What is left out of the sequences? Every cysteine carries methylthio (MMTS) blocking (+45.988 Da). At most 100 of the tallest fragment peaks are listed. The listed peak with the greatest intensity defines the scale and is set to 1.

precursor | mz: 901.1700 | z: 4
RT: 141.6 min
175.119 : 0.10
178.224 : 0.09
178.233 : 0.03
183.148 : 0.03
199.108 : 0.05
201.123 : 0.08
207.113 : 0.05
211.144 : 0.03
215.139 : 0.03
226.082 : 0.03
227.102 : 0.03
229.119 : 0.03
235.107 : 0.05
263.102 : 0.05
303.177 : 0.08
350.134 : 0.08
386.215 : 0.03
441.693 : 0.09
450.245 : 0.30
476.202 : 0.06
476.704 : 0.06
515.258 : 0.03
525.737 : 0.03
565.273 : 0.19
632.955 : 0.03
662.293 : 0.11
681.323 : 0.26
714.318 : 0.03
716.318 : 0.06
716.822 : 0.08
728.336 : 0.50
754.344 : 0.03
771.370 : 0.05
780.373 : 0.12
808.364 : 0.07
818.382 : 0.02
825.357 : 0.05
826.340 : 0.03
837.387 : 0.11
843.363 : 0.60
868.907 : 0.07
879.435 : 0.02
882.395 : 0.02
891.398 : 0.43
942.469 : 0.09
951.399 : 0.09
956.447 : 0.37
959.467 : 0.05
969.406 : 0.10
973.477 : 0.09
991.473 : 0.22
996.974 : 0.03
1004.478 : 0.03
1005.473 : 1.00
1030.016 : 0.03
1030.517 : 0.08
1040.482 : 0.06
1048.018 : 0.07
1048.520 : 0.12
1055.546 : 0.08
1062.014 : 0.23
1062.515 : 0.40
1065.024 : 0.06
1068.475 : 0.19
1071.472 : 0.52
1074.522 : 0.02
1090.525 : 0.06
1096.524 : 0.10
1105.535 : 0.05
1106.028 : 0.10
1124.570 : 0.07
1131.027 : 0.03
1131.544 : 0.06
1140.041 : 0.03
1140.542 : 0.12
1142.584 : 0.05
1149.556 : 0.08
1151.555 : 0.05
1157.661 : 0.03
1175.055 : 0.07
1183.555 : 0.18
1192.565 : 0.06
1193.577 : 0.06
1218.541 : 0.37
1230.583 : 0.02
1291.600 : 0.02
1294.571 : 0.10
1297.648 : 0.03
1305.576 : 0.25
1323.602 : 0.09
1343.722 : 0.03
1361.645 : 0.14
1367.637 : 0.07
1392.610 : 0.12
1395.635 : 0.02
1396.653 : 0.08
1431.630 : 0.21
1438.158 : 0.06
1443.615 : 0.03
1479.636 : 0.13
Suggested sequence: RSAAEM[Oxidation]YGSVPEHPSPSPLLSSSFDLDYDFQR [firm]
Modified residues: oxidation on M6; Molecular formula: C158H233N41O54S; Precursor error: +1.2 ppm; Bond coverage: 24 of 31; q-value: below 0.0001; Protein's organism: Mus musculus
Fragment matches: 175.119 y_1; 183.148 internal PL-CO; 199.108 internal PE-CO; 201.123 internal LS; 207.113 internal SF-CO; 211.144 internal PL; 227.102 internal PE; 229.119 internal DL; 235.107 internal SF; 263.102 internal FD; 303.177 y_2; 350.134 internal SFD; 386.215 b_4; 441.693 b_8²⁺; 450.245 y_3; 476.202 b_9-H2O²⁺; 476.704 b_9-H2O²⁺ isotope; 515.258 b_5; 525.737 b_10-H2O²⁺; 565.273 y_4; 632.955 b_18³⁺; 662.293 b_6; 716.318 b_13²⁺; 716.822 b_13²⁺ isotope; 728.336 y_5; 808.364 b_15²⁺; 818.382 b_8-CH4SO; 825.357 b_7; 826.340 y_6-NH3; 843.363 y_6; 891.398 b_17-H2O²⁺; 951.399 b_9-H2O; 956.447 y_7; 969.406 b_9; 1004.478 b_10-CH4SO; 1005.473 b_19²⁺; 1040.482 a_10; 1062.014 b_20²⁺; 1062.515 b_20²⁺ isotope; 1068.475 b_10; 1071.472 y_8; 1096.524 b_21-H2O²⁺; 1105.535 b_21²⁺; 1106.028 b_21²⁺ isotope; 1140.041 b_22-H2O²⁺; 1140.542 b_22-NH3²⁺; 1183.555 b_23-H2O²⁺; 1192.565 b_23²⁺; 1218.541 y_9; 1294.571 b_12; 1305.576 y_10; 1323.602 b_25²⁺; 1367.637 b_13-CH4SO; 1392.610 y_11; 1431.630 b_13; 1479.636 y_12

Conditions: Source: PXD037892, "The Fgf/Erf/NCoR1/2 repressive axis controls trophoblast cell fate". The biological source of the sample is Mus musculus. Conditions of this sample: strain: TSGFP trophoblast stem cell line; material: trophoblast stem cells; genotype: Tbl1x-3xFlag overexpression; treatment: PD0325901; dose: 3 µM; extract: anti-FLAG co-immunoprecipitation of nuclear extract, on-bead digest; method: Orbitrap Fusion Lumos. Proteins were digested with trypsin. Note that fragmentation was by HCD.